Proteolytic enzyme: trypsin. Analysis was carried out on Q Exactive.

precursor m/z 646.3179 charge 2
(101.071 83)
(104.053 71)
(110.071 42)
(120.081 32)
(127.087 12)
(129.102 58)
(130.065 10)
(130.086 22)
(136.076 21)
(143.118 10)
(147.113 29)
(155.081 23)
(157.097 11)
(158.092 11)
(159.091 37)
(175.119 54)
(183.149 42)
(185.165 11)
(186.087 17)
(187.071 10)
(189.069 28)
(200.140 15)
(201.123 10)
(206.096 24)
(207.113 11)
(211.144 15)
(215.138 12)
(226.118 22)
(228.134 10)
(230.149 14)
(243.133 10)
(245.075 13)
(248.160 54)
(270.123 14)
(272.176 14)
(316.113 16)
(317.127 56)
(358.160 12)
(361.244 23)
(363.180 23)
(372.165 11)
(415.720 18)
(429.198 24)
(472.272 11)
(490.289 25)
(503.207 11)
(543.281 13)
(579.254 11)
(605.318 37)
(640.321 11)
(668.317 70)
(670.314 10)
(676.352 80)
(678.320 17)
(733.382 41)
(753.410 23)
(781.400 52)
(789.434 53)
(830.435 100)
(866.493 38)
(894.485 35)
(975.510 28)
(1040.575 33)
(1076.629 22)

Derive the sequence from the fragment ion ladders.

The precursor ion at m/z 646.3179 carries charge 2+, so its neutral mass is 1290.621 Da.

y ladder (C-terminus first), start = water + proton (19.018):
y1 147.113: +128.095 = K
y2 248.160: +101.047 = T
y3 361.244: +113.084 = L/I
y4 490.289: +129.045 = E
y5 605.318: +115.029 = D
y6 676.352: +71.034 = A
y7 789.434: +113.082 = L/I
y8 975.510: +186.076 = W
Last y -> MH+ (whole peptide): 316.12 = possibly C(+57.02) + R (order not shown)

b series (read from the N-terminus; start 1.007, a proton):
b2 189.069: +188.062 = possibly G + M, or S + T (order not shown)
b3 317.127: +128.058 = Q
b4 503.207: +186.080 = W

From these steps alone: [188.062 Da]QWLADELTK. L is written for L/I.

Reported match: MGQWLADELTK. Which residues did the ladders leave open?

188.062 = MG (calculated 188.062)
Total: 1290.628 Da calculated, 1290.621 Da from the precursor.

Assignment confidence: very strong
Assigned peaks: 147.113 (y1), 248.160 (y2), 361.244 (y3), 490.289 (y4), 605.318 (y5), 676.352 (y6), 789.434 (y7), 975.510 (y8), 189.069 (b2), 317.127 (b3), 503.207 (b4), 129.102 (y1-H2O), 130.086 (y1-NH3), 230.149 (y2-H2O), 472.272 (y4-H2O), 543.281 (y9-H2O^2+), 316.113 (internal ADE), 358.160 (internal DEL), 372.165 (internal GQW), 429.198 (internal LADE), 101.071 (imm. Q), 104.053 (imm. M), 159.091 (imm. W)